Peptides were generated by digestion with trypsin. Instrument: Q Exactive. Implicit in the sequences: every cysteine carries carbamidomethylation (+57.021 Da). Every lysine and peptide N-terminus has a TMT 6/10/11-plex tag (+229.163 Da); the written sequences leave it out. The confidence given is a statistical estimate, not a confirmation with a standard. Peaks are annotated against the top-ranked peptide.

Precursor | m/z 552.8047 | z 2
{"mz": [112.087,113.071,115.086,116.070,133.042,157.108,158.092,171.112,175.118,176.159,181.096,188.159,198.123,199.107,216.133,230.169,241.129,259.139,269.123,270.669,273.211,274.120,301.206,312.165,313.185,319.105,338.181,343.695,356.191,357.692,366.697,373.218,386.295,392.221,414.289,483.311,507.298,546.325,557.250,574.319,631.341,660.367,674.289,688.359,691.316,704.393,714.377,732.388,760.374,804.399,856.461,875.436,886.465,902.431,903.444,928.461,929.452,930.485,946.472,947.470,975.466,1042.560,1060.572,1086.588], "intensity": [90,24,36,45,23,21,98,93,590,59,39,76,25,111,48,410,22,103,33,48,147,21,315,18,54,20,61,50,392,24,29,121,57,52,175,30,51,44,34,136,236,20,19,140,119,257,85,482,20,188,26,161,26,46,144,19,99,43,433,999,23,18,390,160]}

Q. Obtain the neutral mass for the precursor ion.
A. Multiplying (m/z − 1.00728) by 2 gives a neutral mass of 1103.595 Da.

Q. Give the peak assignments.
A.
mz,ion
175.118,y1
373.218,y3
691.316,y6
804.399,y7
301.206,b1
414.289,b2
574.319,b3
631.341,b4
732.388,b5
930.485,b7
157.108,y1-H2O
158.092,y1-NH3
259.139,y2-NH3
356.191,y3-NH3
674.289,y6-NH3
714.377,b5-H2O
273.211,a1
386.295,a2
546.325,a3
704.393,a5
171.112,internal-TP-CO
181.096,internal-TP-H2O
199.107,internal-TP
274.120,internal-LC
319.105,internal-CGT
112.087,imm. R-NH3
133.042,imm. C(cam)
230.169,cleaved tag

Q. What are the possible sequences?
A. ALCGTPTR, probability 99%